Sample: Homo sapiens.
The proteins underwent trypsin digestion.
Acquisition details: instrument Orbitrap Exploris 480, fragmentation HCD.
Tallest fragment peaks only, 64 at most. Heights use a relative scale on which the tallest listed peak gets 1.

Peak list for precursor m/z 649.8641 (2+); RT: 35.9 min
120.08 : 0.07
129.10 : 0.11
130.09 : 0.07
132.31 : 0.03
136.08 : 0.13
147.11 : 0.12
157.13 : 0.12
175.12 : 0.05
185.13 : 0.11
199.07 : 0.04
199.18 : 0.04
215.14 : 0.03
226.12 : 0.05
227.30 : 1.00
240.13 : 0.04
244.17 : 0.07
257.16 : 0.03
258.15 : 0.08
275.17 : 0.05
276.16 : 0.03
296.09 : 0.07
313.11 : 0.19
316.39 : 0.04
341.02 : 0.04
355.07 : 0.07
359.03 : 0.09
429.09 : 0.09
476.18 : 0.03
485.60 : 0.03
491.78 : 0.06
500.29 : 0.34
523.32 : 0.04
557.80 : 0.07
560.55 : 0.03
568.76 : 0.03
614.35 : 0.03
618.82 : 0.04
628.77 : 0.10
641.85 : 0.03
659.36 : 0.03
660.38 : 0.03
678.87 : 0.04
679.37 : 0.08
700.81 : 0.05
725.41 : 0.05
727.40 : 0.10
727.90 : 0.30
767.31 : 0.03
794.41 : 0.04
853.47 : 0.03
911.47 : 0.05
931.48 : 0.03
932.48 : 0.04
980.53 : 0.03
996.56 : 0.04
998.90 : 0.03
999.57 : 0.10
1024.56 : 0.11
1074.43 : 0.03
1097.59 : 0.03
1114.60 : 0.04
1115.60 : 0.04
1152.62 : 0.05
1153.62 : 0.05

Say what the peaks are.
147.11,y_1 +K
275.17,y_2 +Q
999.57,y_8
500.29,y_8^2
1114.60,y_9 +D
557.80,y_9^2
614.35,y_10^2 +L
185.13,b_2 +AL
911.47,b_8
1024.56,b_9 +I
1152.62,b_10 +Q
129.10,y_1-H2O
130.09,y_1-NH3
257.16,y_2-H2O
258.15,y_2-NH3
491.78,y_8-NH3^2
157.13,a_2
996.56,a_9
725.41,internal PARWTI
1115.60,y_9 isotope
1153.62,b_10 isotope

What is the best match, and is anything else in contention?
ALDPARWTIQK
ID confidence: almost certain

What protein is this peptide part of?
Amine oxidase [copper-containing] 3 (AOC3, Q16853), residues 253 to 263.

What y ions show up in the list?
y1, y2, y8, y9 and y10.

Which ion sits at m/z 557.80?
What appears at m/z 557.80 is y_9^2, namely the last 9 residues (DPARWTIQK), charge 2+.

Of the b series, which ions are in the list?
b2, b8, b9 and b10.